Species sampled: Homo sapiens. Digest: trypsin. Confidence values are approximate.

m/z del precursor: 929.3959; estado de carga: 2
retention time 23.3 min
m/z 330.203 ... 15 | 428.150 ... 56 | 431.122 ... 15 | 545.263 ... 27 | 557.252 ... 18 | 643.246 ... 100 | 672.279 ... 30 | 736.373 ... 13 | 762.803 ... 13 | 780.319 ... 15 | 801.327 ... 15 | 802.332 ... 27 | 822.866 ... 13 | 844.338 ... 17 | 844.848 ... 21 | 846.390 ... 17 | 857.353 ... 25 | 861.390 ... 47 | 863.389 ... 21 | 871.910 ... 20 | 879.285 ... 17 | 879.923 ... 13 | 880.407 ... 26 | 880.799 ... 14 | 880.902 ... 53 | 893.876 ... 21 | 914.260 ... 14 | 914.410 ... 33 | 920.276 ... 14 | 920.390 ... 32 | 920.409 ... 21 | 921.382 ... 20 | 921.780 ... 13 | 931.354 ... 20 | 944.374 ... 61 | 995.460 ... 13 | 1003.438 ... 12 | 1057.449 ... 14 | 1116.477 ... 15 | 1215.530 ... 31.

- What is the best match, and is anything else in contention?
  AVEQEDELSDVSQGGS[Phospho]K 0.90; alternatively AVEQEDELSDVS[Phospho]QGGSK 0.10
The fragments leave the site open.

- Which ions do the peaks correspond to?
  428.150 y4
545.263 y6-98
557.252 b5
643.246 y6
672.279 b6
801.327 b7
844.338 y15^2
844.848 y15^2 M+1
846.390 y9-98
857.353 y8
880.407 p-98^2
880.902 p-98^2 M+1
893.876 y16^2
914.410 b8
920.390 p-18^2
944.374 y9
1057.449 y10
1116.477 b10
1215.530 b11

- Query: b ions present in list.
  b5, b6, b7, b8, b10 and b11.

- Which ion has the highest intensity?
  The m/z 643.246 peak is y6, meaning the last 6 residues (SQGGSK), charge 1+.

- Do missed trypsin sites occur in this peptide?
  None present.

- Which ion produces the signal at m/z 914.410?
  The annotation at m/z 914.410 is b8, which stands for the first 8 residues (AVEQEDEL), charge 1+.